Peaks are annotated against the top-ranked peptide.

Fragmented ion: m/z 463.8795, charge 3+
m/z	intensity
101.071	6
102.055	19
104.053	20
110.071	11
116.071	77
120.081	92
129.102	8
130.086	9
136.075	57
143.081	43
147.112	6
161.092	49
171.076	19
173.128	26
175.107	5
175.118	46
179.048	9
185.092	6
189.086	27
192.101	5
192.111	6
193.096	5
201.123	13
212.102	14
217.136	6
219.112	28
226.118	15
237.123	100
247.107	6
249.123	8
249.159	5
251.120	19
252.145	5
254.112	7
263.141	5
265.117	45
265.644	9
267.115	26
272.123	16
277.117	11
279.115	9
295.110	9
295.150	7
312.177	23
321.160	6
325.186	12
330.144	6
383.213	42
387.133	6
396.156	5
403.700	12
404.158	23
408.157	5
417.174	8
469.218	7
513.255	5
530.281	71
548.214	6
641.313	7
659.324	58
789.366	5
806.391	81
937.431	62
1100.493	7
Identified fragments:
* 175.118 = y1 +R
* 312.177 = y2 +H
* 383.213 = y3 +A
* 192.111 = y3 2+
* 530.281 = y4 +F
* 265.644 = y4 2+
* 659.324 = y5 +E
* 806.391 = y6 +F
* 403.700 = y6 2+
* 937.431 = y7 +M
* 469.218 = y7 2+
* 1100.493 = y8 +Y
* 189.086 = b2 +ST
* 295.150 = y2-NH3
* 513.255 = y4-NH3
* 641.313 = y5-H2O
* 321.160 = y5-H2O 2+
* 789.366 = y6-NH3
* 171.076 = b2-H2O
* 272.123 = b3-H2O
* 161.092 = a2
* 219.112 = FA internal
* 237.123 = TY-CO internal
* 247.107 = TY-H2O internal
* 249.123 = FE-CO internal
* 251.120 = MF-CO internal
* 265.117 = TY internal
* 267.115 = YM-CO internal
* 277.117 = FE internal
* 279.115 = MF internal
* 295.110 = YM internal
* 396.156 = TYM internal
* 408.157 = MFE internal
* 102.055 = immonium E
* 104.053 = immonium M
* 110.071 = immonium H
* 120.081 = immonium F
* 136.075 = immonium Y
Best candidate: STTYMFEFAHR
Probability: 0.99
Formula: C63H88N16O18S
Theoretical neutral mass: 1388.6183 Da
Error: -1.2 ppm
Bonds covered: 9 of 10
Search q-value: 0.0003
Source protein: Cholinesterase 1-like (LOC116287350, A0A6P8HBL6)
Position in protein: 436-446
Observed mass: 1388.617 Da
Residues the ladder does not order: S1-T2

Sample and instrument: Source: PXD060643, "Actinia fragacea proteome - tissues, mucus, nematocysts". Species: Actinia fragacea. Peptides were generated by digestion with trypsin. Mass spectrometer: Q Exactive HF. Fragmentation method: HCD.